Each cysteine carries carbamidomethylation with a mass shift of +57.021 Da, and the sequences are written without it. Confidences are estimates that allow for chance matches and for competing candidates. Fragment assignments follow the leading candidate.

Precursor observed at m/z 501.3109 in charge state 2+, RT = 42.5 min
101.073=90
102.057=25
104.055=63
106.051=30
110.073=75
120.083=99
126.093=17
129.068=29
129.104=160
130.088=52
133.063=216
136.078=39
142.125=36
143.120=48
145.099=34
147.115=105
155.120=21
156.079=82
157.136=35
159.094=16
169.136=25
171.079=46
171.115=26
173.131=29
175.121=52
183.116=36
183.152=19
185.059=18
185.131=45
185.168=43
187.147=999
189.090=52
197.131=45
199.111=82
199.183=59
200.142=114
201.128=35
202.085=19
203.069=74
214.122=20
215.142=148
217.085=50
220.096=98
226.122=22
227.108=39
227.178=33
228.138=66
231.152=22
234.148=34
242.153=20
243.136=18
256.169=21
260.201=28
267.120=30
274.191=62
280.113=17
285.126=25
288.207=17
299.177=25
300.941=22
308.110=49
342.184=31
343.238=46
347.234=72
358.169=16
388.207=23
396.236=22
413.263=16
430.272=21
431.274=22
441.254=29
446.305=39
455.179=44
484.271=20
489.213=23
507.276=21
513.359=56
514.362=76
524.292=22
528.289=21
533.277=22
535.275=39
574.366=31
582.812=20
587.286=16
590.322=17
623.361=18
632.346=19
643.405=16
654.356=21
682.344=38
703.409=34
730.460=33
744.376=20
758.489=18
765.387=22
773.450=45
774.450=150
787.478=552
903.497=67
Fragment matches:
| m/z | ion |
|---|---|
| 147.12 | y1+ |
| 260.20 | y2+ |
| 347.23 | y3+ |
| 446.31 | y4+ |
| 574.37 | y5+ |
| 730.46 | y7+ |
| 787.48 | y8+ |
| 215.14 | b2+ |
| 129.10 | y1-H2O+ |
| 130.09 | y1-NH3+ |
| 197.13 | b2-H2O+ |
| 187.15 | a2+ |
| 214.12 | int GGV |
| 228.14 | int IGG |
| 342.18 | int GGVQ |
| 101.07 | imm Q |
Assignment: TIGGVQVSLK (near certain)
Modified residues: none
Chemical formula: C44H80N12O14
Calculated mass: 1000.5917 Da
Precursor error: +15.5 ppm
Backbone bonds with an ion: 7 of 9
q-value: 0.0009
Source protein: UDP-N-acetylenolpyruvoylglucosamine reductase (murB, A0A2X0PYL0)
Protein positions: 250-259
Taxon: Brochothrix thermosphacta
Termini: one end was not made by the enzyme
Stretches of unproven order: T1-I2, G4-V5

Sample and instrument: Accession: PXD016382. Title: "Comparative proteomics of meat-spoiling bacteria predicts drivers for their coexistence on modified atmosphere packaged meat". Recorded for this sample: material: bacterial cells; medium: meat simulation medium; time: exponential growth phase. Peptides were generated by digestion with trypsin. Instrument: Q Exactive HF-X, HCD.